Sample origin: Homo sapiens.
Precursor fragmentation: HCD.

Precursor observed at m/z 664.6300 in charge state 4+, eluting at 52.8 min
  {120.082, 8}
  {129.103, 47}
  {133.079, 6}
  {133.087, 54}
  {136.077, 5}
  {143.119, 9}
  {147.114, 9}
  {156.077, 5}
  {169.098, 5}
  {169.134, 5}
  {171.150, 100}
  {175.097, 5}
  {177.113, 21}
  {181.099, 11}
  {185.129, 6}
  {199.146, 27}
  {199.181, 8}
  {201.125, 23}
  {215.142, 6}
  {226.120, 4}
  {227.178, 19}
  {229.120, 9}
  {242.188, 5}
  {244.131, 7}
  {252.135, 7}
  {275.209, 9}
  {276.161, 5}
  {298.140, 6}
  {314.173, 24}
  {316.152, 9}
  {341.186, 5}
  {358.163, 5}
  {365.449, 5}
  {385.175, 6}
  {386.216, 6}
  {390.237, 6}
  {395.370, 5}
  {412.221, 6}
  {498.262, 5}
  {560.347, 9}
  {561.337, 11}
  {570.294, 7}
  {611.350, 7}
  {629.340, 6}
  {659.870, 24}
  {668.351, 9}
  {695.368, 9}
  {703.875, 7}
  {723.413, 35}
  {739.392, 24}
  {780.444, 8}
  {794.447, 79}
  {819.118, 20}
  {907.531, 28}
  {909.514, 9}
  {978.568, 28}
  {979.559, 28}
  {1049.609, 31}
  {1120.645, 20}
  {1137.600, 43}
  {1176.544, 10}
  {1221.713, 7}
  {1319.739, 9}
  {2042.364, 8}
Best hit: ITGLNVLRIIN(+0.98)EPTAAAIAYGLDKK [40%] / ITGLN(+0.98)VLRIINEPTAAAIAYGLDKK [35%] / ITGLNVLRIINEPTAAAIAYGLDKK via the M+1 peak [10%]
From protein: Heat shock-related 70 kDa protein 2 (HSPA2, P54652); Position in protein: 165-189; Neutral mass: 2654.491 Da
Assigned peaks (best match): y7 = 794.447; y1-H2O = 129.103; y6 = 723.413; y10 = 1049.609; y8 = 907.531; y9 = 978.568; y11 = 1120.645; y1 = 147.114; y2 = 275.209; y5 = 560.347; int. TAA = 244.131; y12^2+ = 611.350; int. PTAAA = 412.221; b2 = 215.142; y3 = 390.237; int. PTAA = 341.186; Y immonium = 136.077; int. IN(+0.98)E = 358.163; int. TAA-H2O = 226.120